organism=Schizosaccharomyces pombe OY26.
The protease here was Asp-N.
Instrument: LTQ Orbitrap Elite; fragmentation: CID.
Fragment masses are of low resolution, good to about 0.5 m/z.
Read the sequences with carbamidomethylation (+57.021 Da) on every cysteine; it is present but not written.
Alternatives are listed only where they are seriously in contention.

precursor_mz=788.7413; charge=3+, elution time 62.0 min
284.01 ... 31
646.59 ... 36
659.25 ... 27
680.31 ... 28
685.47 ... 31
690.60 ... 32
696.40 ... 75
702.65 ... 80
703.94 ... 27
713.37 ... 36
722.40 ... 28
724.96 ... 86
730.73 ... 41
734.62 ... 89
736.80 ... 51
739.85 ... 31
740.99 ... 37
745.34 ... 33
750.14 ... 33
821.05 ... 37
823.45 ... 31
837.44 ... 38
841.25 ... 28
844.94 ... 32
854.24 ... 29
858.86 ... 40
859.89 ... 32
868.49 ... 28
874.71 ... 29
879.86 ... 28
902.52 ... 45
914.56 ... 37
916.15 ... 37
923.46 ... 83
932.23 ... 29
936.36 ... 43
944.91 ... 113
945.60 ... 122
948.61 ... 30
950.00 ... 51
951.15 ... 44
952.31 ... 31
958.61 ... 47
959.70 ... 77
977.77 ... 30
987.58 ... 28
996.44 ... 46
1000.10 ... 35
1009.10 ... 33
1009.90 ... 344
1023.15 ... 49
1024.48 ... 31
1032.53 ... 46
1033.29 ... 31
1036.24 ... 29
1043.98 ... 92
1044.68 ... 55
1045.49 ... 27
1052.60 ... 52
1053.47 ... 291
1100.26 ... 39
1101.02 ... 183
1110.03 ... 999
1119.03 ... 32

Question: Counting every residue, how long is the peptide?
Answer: Residue count: 21.

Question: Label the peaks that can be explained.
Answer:
- y12++, 703.94
- b15++, 844.94
- b17++, 944.91
- b9, 958.61
- b18++, 1009.90
- b19-H2O++, 1043.98
- b19++, 1053.47
- b20-NH3++ or b20-H2O++, 1101.02
- b20++, 1110.03

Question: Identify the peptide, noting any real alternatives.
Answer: DSVASLQKECKIKSNTVESLQ (high, 99%)

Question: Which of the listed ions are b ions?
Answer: b9, b15, b17, b18, b19 and b20.

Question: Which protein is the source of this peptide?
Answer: Sporulation-specific protein 15 (spo15, Q10411), residues 1653 to 1673.

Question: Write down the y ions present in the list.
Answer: y12.